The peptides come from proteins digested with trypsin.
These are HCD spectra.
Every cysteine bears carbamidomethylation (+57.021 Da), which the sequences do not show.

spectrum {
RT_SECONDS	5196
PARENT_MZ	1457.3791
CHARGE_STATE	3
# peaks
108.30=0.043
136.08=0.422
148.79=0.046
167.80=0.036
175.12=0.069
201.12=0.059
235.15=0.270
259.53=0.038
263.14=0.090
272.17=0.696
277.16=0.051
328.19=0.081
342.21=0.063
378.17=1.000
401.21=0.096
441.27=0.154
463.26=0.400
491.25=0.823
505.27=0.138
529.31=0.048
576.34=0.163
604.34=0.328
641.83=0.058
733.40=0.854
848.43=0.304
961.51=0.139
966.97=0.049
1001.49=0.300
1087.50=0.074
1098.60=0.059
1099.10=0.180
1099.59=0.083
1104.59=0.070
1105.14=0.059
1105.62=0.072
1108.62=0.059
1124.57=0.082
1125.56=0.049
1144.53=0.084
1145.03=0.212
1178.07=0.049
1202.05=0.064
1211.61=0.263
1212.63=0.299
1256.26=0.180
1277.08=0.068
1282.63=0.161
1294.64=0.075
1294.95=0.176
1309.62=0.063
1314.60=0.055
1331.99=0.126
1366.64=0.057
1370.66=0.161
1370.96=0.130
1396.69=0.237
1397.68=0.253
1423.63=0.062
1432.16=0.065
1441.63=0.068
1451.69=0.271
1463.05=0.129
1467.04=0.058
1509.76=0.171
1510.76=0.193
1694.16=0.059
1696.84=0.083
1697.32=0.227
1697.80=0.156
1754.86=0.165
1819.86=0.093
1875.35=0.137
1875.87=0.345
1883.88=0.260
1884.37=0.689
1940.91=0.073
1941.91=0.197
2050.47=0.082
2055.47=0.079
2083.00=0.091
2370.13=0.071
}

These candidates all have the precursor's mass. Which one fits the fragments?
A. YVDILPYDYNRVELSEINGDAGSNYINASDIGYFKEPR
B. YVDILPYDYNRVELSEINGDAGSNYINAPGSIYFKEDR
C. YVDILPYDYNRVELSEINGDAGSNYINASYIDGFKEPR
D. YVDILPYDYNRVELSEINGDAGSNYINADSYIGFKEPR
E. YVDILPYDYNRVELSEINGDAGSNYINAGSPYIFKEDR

YVDILPYDYNRVELSEINGDAGSNYINASYIDGFKEPR, choice C.

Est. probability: 0.99
Marked peaks:
imm. Y	136.08
y1	175.12
int. LS	201.12
a2	235.15
b2	263.14
y2	272.17
int. VDI	328.19
b3	378.17
y3	401.21
int. VDIL	441.27
a4	463.26
b4	491.25
y4	529.31
a5	576.34
b5	604.34
y11(2+)	641.83
y6	733.40
y7	848.43
y8	961.51
y18(2+)	1001.49
y20(2+)	1087.50
y9	1124.57
y21(2+)	1144.53
y21(2+)+i	1145.03
y10	1211.61
y11	1282.63
y12	1396.69
y12+i	1397.68
parent-NH3(3+)	1451.69
y13	1509.76
y13+i	1510.76
y33-NH3(2+)	1875.35
y33-NH3(2+)+i	1875.87
y33(2+)	1883.88
y33(2+)+i	1884.37
b17	2083.00